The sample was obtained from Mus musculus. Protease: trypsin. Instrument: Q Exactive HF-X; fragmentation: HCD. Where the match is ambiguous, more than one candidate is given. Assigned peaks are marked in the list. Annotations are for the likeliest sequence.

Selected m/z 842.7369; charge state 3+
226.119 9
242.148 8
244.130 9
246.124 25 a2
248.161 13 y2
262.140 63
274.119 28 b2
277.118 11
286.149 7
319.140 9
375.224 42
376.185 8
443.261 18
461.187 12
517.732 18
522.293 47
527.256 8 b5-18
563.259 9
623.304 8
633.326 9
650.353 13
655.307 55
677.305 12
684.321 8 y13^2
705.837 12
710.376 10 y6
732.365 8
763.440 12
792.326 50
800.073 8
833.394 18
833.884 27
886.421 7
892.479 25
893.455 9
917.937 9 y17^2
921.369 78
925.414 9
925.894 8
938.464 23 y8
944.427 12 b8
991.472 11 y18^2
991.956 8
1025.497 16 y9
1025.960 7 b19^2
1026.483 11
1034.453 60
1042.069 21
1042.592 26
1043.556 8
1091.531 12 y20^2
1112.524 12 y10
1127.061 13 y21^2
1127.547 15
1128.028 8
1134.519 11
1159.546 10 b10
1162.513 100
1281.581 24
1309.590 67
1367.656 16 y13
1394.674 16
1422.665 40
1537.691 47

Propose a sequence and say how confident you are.
SWASLFHDSKPSASSPMAYVETK (confident)